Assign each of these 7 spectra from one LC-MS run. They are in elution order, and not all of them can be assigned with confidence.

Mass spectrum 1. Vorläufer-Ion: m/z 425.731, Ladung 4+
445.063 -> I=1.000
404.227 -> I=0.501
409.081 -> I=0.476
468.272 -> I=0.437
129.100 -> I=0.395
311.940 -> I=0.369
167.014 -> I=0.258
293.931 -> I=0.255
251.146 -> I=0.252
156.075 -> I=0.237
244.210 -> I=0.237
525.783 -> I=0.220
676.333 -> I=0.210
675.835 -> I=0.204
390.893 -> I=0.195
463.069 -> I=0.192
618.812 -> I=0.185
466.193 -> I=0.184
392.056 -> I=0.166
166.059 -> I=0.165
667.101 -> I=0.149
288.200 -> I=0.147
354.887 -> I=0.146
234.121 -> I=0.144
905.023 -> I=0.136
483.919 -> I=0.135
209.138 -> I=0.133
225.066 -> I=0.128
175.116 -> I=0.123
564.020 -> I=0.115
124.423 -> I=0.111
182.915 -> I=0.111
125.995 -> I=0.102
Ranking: {"LHVNDADKGGPRAPPR": "good"}
Bonds covered: 7 of 15
Observed mass: 1698.895 Da
What each peak is: y1 = 175.116 | y8 2+ = 404.227 | y9 2+ = 468.272 | y10 2+ = 525.783 | y12 2+ = 618.812 | y13 2+ = 675.835 | y14 3+ = 483.919 | b2 = 251.146 | y13 2+ iso1 = 676.333

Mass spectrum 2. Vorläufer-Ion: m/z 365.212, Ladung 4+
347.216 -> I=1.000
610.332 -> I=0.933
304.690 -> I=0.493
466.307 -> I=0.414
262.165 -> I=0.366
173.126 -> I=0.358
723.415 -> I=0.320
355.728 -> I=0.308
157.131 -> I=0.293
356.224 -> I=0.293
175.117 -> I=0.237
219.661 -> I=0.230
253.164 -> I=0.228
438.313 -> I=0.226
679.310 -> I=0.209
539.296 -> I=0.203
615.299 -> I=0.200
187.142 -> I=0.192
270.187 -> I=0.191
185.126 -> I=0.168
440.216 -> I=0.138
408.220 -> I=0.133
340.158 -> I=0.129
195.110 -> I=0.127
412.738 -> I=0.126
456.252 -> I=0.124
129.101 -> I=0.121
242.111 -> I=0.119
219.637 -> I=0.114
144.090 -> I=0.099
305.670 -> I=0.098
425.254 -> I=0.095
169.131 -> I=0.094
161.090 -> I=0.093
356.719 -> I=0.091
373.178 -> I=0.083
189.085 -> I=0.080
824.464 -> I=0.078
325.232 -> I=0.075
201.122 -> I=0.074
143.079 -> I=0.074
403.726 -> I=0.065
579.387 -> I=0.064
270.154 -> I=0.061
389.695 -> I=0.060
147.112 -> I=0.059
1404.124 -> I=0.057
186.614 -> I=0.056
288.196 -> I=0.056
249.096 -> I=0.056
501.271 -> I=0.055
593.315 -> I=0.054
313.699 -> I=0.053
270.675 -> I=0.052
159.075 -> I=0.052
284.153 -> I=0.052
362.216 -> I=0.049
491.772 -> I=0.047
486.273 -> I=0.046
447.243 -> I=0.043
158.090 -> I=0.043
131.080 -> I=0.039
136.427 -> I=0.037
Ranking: {"IRPVLTVNKM(ox)DR": "firm"}
Bonds covered: 6 of 11
Observed mass: 1456.819 Da
What each peak is: y1 = 175.117 | y5 = 679.310 | y5 2+ = 340.158 | y6 2+ = 389.695 | y7 2+ = 440.216 | b2 = 270.187 | b4 = 466.307 | b5 = 579.387 | y1-NH3 = 158.090 | y3-CH4SO = 373.178 | y4-CH4SO = 501.271 | y7-CH4SO 2+ = 408.220 | b2-NH3 = 253.164 | a4 = 438.313
Looks chimeric with: LASTIANHIR/3 at m/z 365.88, with b2 = 185.126 | y3 = 425.254 | y4 = 539.296 | y5 = 610.332 | y6 = 723.415 | y7 = 824.464

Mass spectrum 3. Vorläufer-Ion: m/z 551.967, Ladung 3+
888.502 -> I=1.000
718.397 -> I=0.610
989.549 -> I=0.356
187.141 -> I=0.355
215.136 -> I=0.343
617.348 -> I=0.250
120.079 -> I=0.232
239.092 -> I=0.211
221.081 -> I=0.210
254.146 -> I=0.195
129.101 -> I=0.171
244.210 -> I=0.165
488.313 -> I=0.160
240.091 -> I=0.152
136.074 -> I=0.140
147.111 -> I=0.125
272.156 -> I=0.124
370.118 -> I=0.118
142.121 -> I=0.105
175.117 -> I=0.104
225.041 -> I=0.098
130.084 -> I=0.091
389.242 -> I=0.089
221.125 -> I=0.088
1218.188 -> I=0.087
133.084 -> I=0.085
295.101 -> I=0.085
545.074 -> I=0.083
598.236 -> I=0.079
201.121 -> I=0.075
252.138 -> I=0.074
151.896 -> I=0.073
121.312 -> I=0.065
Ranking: unidentified
Observed mass: 1652.879 Da

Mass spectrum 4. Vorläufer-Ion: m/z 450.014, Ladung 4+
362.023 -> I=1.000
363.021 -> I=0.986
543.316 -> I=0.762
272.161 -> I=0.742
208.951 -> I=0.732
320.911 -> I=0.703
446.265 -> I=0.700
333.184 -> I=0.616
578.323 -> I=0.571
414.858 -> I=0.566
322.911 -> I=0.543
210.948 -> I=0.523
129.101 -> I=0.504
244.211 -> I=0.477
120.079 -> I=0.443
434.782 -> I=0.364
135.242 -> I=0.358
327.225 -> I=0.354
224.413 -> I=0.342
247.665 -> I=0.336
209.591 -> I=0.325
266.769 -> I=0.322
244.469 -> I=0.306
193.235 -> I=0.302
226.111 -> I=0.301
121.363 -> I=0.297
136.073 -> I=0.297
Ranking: {"KPAM(ox)KEIIIDVPLASR": "good"}
Bonds covered: 4 of 15
Observed mass: 1796.027 Da
What each peak is: y3 = 333.184 | y4 = 446.265 | y5 = 543.316 | y5 2+ = 272.161 | b10 2+ = 578.323

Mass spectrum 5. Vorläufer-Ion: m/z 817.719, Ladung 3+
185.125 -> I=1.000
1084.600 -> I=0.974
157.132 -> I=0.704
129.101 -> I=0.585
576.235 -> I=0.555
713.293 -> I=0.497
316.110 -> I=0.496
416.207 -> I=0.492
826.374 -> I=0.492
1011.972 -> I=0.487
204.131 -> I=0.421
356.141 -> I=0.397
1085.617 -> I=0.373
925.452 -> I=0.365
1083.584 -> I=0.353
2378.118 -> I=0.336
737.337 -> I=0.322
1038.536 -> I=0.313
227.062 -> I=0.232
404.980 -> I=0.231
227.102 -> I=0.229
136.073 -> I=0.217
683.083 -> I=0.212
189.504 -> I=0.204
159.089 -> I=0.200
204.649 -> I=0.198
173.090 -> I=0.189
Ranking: {"IAEDPEEQDAESVLVLHC(cam)PDGK": "good"}
Bonds covered: 9 of 21
Observed mass: 2450.135 Da
What each peak is: y2 = 204.131 | y4 = 416.207 | y5 = 576.235 | y6 = 713.293 | y7 = 826.374 | y8 = 925.452 | y9 = 1038.536 | y18 2+ = 1011.972 | b2 = 185.125 | y1-H2O = 129.101 | a2 = 157.132 | internal AED = 316.110 | internal PEE = 356.141

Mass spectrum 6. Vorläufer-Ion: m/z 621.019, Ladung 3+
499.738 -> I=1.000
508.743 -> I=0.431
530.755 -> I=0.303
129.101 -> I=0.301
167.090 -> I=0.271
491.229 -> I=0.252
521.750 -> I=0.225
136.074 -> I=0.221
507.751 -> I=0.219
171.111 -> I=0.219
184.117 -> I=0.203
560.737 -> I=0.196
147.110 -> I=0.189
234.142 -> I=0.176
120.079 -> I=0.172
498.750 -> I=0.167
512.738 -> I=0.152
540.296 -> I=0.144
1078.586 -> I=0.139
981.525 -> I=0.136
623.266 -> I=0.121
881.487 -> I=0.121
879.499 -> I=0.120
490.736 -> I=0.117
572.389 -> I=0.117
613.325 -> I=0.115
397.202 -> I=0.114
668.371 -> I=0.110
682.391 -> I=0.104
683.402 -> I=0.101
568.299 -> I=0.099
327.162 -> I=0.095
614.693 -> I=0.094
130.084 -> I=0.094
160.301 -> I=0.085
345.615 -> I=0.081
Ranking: no peptide assigned
Observed mass: 1860.035 Da

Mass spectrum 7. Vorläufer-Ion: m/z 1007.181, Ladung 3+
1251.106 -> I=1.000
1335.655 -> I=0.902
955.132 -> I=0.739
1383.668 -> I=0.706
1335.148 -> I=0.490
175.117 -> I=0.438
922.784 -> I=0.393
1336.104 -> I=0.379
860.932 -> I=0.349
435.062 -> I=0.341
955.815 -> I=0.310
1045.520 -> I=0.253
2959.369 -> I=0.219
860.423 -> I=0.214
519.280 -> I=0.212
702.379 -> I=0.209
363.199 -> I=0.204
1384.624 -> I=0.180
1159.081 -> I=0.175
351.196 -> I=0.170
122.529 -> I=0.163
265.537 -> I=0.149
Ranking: {"VGPPPAPSGGLPGTDNSDQARDFALALKDR": "tentative"}
Observed mass: 3018.521 Da
What each peak is: y1 = 175.117 | y12 2+ = 702.379 | y15 2+ = 860.423 | y19 2+ = 1045.520 | y22 2+ = 1159.081 | y24 2+ = 1251.106 | y26 2+ = 1335.148 | y27 2+ = 1383.668 | y27 3+ = 922.784 | y28 3+ = 955.132 | b4 = 351.196 | b6 = 519.280 | internal PPPA = 363.199 | y15 2+ iso1 = 860.932 | y26 2+ iso1 = 1335.655

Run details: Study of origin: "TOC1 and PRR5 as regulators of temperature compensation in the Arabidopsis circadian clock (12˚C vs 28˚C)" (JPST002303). This sample is of Arabidopsis thaliana origin. Protein digestion was performed with trypsin. Instrument: Orbitrap Exploris 480; fragmentation: HCD.